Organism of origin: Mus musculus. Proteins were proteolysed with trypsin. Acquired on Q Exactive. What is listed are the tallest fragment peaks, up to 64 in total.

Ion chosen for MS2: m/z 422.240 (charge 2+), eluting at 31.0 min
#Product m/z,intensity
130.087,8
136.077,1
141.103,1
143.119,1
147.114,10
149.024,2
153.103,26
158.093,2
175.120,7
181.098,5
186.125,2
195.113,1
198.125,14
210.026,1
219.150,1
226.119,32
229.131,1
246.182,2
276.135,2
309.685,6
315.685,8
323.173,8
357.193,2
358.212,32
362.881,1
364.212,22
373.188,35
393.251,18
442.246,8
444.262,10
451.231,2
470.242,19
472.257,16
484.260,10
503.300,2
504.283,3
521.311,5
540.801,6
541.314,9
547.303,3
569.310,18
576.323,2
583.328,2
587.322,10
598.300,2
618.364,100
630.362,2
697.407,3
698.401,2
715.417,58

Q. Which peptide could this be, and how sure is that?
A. (+57.02)-APPQFVK (fairly confident, 90%)

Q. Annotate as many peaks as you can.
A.
147.114  y1
246.182  y2
393.251  y3
521.311  y4
618.364  y5
309.685  y5^2
715.417  y6
358.212  y6^2
226.119  b2
323.173  b3
451.231  b4
598.300  b5
130.087  y1-NH3
503.300  y4-H2O
504.283  y4-NH3
198.125  a2
195.113  int PP
276.135  int QF
373.188  int PQF
470.242  int PPQF
472.257  int PQFV
569.310  int PPQFV

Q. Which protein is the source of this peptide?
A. Titin (Ttn, A2ASS6), residues 8378 to 8384.

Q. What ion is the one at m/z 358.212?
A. The ion at m/z 358.212 is y6^2, corresponding to the last 6 residues (PPQFVK), charge 2+.